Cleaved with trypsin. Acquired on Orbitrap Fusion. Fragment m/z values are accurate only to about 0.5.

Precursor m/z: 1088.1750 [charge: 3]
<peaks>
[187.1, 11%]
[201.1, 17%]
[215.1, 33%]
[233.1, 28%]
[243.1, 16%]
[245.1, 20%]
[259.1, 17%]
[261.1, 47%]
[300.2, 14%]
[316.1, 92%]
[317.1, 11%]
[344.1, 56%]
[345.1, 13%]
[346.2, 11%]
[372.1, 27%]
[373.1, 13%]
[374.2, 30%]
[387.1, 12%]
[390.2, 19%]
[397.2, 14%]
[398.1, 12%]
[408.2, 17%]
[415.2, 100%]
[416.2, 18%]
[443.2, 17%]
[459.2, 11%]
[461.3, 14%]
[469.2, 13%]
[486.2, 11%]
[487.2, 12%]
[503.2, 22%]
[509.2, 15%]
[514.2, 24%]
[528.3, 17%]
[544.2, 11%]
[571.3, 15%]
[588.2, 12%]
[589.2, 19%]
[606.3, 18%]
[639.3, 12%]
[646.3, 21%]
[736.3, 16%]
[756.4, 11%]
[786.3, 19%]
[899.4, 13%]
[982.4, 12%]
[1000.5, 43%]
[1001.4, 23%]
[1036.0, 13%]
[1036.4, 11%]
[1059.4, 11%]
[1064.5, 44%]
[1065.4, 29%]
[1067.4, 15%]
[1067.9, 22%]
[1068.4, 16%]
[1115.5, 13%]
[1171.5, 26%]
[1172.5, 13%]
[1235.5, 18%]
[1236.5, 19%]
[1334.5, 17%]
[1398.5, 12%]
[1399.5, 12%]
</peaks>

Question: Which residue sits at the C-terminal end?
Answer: It is lysine (K).

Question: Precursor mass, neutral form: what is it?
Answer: By the relation M = (m/z − 1.00728) × 3, M is 3261.503 Da.

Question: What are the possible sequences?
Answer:
1. VDEAVLEEMLPYLSQFYGNPSSM(ox)HTFGGK	firm, 99%

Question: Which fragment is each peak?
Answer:
| m/z | ion |
|---|---|
| 187.1 | a2 or y2-NH3 |
| 215.1 | b2 |
| 243.1 | y3-H2O |
| 261.1 | y3 |
| 316.1 | a3 |
| 344.1 | b3 |
| 387.1 | a4 |
| 390.2 | y4-H2O |
| 397.2 | b4-H2O or y7++ |
| 408.2 | y4 |
| 415.2 | b4 |
| 416.2 | b4 isotope |
| 486.2 | a5 |
| 509.2 | y5 |
| 514.2 | b5 |
| 646.3 | y6 |
| 756.4 | b7 |
| 1064.5 | y10 |
| 1065.4 | y10 isotope |
| 1067.9 | y19++ |
| 1235.5 | y12 |
| 1398.5 | y13 |
| 1399.5 | y13 isotope |